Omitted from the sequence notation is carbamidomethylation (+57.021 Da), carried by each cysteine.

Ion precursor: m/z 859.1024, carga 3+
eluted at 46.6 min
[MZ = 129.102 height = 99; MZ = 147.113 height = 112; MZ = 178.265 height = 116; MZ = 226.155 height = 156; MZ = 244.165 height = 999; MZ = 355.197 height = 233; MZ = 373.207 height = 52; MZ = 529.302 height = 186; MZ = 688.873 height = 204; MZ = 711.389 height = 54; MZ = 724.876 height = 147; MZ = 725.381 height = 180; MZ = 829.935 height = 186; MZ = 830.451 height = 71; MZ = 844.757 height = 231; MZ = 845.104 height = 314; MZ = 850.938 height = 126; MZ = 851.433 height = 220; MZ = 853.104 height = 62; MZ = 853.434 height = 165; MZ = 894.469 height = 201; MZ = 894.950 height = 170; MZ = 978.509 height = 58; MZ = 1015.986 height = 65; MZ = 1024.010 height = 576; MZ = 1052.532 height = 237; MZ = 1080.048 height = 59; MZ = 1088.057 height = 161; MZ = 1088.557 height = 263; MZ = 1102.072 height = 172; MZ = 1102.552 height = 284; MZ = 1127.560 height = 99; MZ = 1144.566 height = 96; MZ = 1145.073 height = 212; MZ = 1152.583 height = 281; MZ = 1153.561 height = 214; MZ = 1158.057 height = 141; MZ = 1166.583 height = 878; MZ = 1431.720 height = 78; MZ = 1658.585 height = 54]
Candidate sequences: not identified

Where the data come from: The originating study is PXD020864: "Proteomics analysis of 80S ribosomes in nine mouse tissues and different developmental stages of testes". The sample comes from Mus musculus. Recorded for this sample: material: testis; time: adult; extract: 80S ribosome (monosome) proteins. The enzyme used for digestion was trypsin. Setup: Orbitrap Fusion Lumos, HCD.